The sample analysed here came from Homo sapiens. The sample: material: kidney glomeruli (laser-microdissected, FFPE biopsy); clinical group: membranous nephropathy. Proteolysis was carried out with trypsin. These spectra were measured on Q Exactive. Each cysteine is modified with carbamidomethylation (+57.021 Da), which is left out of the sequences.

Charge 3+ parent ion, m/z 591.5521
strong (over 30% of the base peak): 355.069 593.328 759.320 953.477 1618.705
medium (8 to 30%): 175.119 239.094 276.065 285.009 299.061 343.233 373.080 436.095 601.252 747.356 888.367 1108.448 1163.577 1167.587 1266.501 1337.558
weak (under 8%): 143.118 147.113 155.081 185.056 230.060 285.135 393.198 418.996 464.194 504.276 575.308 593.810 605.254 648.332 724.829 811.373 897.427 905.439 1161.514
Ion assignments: 175.119 (y1), 464.194 (y3), 601.252 (y4), 759.320 (y6), 888.367 (y7), 1108.448 (y9), 605.254 (y10^2+), 1337.558 (y12), 276.065 (b2), 436.095 (b3)
Proposed peptide: CDCAGTGYEGTHCER (0.99)
PTMs: only the fixed ones
Theoretical neutral mass: 1771.6349 Da
Error: -0.2 ppm
Matched intensity: 24%
Species: Homo sapiens
Observed mass: 1771.634 Da
Residues whose order the peaks leave open: C1-D2, A4-G5, G7-Y8, G10-T11, C13-E14